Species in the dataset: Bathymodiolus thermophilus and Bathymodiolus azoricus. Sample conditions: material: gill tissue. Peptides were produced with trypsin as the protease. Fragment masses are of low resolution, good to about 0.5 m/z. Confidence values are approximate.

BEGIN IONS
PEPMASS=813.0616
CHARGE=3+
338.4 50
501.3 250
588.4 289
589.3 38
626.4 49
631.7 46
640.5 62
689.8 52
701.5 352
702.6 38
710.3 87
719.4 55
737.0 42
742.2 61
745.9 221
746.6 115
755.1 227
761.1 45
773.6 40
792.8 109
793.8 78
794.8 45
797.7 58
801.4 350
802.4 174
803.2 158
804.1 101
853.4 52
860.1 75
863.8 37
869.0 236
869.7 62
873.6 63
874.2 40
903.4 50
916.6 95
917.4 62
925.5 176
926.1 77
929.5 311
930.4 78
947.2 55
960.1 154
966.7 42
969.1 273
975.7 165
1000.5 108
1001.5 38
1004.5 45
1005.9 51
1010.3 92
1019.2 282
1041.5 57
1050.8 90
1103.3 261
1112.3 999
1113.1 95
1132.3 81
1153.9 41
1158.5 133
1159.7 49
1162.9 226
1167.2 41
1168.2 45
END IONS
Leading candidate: ITGESGFSLHSYGTALDLSYYR
How sure: firm
Modifications: none
Elemental formula: C110H161N27O36
Calculated monoisotopic mass: 2436.1598 Da
Matched intensity: 66%
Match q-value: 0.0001
Neutral mass: 2436.163 Da
Order taken from the database: G3-E4, S8-L9, H10-Y12, G13-T14, L16-D17
Peak identities: 1112.3 -> y20 2+, 701.5 -> y5, 929.5 -> y7, 588.4 -> y4, 1019.2 -> y18 2+, 969.1 -> b19 2+, 501.3 -> y3, 869.0 -> b17 2+, 755.1 -> b15 2+, 1162.9 -> y21 2+, 745.9 -> b15-H2O 2+, 925.5 -> b18 2+, 975.7 -> y17 2+, 960.1 -> b19-H2O 2+, 1158.5 -> y10, 1000.5 -> y8, 916.6 -> b18-H2O 2+, 1010.3 -> y18-H2O 2+, 1050.8 -> b20 2+, 1132.3 -> b21 2+, 930.4 -> y7 M+1, 873.6 -> y15 2+, 640.5 -> b12 2+, 719.4 -> b14 2+, 947.2 -> y16 2+, 338.4 -> y2, 1159.7 -> y10 M+1, 773.6 -> y13 2+, 589.3 -> y4 M+1, 702.6 -> y5 M+1